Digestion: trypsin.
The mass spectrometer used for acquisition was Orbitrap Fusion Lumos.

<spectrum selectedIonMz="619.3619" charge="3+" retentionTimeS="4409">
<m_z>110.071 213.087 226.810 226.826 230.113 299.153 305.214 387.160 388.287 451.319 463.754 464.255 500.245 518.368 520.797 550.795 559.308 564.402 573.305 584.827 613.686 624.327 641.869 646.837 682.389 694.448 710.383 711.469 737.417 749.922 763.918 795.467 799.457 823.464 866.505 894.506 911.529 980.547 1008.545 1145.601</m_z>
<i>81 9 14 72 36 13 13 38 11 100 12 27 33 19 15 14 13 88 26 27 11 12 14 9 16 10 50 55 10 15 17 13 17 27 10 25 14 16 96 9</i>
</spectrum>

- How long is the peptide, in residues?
  Residues: 13.

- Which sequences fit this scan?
  1) RDDIPLLANHFLK[TMTpro] (0.99)

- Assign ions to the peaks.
  110.071 (Imm-H), 299.153 (b5 2+), 305.214 (intact tag), 387.160 (b3), 451.319 (y1), 500.245 (b4), 564.402 (y2), 573.305 (b10 2+), 613.686 (precursor-NH3 3+), 646.837 (b11 2+), 682.389 (a6), 694.448 (y3-NH3), 710.383 (b6), 711.469 (y3), 795.467 (a7), 823.464 (b7), 866.505 (a8), 894.506 (b8), 980.547 (a9), 1008.545 (b9), 1145.601 (b10)

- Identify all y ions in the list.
  y1, y2 and y3.

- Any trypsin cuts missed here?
  Missed sites: 1, after R1.

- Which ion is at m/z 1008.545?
  The signal at m/z 1008.545 is annotated b9: the first 9 residues (RDDIPLLAN), charge 1+.

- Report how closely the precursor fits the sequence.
  The m/z should be 619.3620 in theory, so the error is -0.1 ppm.